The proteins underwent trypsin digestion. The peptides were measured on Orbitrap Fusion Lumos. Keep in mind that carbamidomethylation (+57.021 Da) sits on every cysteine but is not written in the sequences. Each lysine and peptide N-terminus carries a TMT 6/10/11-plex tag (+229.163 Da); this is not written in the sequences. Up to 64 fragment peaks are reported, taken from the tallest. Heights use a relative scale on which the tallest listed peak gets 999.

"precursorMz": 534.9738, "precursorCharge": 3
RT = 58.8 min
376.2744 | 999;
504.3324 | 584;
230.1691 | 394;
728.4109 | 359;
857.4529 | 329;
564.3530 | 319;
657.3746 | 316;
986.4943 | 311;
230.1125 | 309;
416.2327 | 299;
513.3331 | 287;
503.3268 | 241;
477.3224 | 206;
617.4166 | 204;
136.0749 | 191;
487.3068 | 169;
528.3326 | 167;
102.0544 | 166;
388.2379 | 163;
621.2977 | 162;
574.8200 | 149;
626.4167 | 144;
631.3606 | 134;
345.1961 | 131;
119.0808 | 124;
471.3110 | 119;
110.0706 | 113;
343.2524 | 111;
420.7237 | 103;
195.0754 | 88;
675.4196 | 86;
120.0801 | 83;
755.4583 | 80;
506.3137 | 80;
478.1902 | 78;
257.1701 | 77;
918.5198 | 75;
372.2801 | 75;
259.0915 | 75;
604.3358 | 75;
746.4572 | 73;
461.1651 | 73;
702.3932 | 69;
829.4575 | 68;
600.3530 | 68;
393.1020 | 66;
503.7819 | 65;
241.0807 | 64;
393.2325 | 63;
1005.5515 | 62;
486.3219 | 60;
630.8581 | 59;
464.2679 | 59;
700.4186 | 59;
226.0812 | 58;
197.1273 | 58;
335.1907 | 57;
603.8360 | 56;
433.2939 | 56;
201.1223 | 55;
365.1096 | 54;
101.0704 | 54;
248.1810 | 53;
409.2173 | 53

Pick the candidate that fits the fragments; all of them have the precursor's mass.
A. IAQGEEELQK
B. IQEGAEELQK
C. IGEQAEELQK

B; IQEGAEELQK. The b and y ions that match come to 8 for A, 11 for B and 9 for C.

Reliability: confident
Peaks accounted for:
* 101.0704 = imm Q
* 102.0544 = imm E
* 230.1691 = whole tag
* 335.1907 = y(7)+++
* 343.2524 = b(1)
* 376.2744 = y(1)
* 471.3110 = b(2)
* 486.3219 = y(2)-H2O
* 487.3068 = y(2)-NH3
* 504.3324 = y(2)
* 600.3530 = b(3)
* 617.4166 = y(3)
* 657.3746 = b(4)
* 700.4186 = a(5)
* 728.4109 = b(5)
* 746.4572 = y(4)
* 829.4575 = a(6)
* 857.4529 = b(6)
* 986.4943 = b(7)